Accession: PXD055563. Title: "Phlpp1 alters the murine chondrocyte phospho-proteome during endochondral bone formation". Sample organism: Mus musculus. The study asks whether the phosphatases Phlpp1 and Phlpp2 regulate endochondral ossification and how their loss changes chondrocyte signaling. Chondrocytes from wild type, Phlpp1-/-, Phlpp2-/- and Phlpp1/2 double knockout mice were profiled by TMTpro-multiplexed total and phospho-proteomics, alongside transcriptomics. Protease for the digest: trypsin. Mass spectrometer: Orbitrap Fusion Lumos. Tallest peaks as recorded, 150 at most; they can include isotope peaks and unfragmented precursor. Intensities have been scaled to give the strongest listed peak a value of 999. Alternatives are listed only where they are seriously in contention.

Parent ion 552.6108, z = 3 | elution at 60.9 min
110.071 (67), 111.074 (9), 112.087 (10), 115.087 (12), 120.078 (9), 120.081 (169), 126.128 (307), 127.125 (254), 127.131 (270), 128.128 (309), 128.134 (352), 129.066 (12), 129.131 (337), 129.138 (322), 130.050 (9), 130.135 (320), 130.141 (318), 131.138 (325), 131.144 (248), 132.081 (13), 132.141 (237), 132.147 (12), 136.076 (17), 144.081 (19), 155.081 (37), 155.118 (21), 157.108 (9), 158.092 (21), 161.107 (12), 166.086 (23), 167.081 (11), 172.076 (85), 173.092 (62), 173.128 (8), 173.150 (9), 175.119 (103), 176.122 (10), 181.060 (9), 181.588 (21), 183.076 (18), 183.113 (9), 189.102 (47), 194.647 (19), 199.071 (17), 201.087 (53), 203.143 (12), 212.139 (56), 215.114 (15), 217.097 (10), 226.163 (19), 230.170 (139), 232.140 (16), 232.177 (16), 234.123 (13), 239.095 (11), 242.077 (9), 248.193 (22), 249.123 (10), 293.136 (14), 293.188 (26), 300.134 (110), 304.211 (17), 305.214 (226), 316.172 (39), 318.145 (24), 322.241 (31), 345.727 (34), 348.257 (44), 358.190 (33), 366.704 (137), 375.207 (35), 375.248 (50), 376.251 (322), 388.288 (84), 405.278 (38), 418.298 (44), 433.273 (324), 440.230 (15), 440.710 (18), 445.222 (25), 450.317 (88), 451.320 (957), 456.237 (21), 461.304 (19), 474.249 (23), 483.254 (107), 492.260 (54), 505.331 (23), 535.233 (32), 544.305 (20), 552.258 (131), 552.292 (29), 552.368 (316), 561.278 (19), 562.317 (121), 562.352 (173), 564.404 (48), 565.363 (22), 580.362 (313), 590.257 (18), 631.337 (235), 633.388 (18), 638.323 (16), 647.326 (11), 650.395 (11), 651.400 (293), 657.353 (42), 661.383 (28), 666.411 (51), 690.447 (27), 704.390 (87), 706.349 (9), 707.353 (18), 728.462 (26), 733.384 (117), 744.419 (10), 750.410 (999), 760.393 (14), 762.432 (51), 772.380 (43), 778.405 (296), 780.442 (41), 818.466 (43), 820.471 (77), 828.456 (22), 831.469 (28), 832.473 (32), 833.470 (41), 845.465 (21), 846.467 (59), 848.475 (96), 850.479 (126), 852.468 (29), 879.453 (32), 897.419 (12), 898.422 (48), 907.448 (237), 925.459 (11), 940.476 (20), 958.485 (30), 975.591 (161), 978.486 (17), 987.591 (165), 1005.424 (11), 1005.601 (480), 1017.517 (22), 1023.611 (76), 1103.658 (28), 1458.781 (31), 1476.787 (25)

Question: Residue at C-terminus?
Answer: Lysine, written K.

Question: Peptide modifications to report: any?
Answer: Yes. Present: a TMTpro tag on the N-terminus, phosphorylation on S3 and a TMTpro tag on K8.

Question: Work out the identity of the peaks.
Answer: 120.081 -> Imm-F, 126.128 -> tag reporter, 127.125 -> tag reporter, 127.131 -> tag reporter, 128.128 -> tag reporter, 128.134 -> tag reporter, 129.131 -> tag reporter, 129.138 -> tag reporter, 130.135 -> tag reporter, 130.141 -> tag reporter, 131.138 -> tag reporter, 131.144 -> tag reporter, 132.141 -> tag reporter, 132.147 -> tag reporter, 226.163 -> y1++, 305.214 -> whole tag, 405.278 -> a1, 433.273 -> b1, 451.320 -> y1, 544.305 -> b2-H2O, 562.317 -> b2, 562.352 -> y2-H2O, 580.362 -> y2, 631.337 -> b3-H3PO4, 633.388 -> y3-H2O, 651.400 -> y3, 762.432 -> y4-H2O, 778.405 -> b4-H3PO4, 780.442 -> y4, 907.448 -> b5-H3PO4, 978.486 -> b6-H3PO4, 1005.424 -> b5

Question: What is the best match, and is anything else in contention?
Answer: (tmtpro)-QES(ph)FEAEK(tmtpro)
Probability: 99%

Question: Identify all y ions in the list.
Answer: y1, y2, y3 and y4.

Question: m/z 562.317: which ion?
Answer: That peak, m/z 562.317, is b2: the first 2 residues (QE), charge 1+.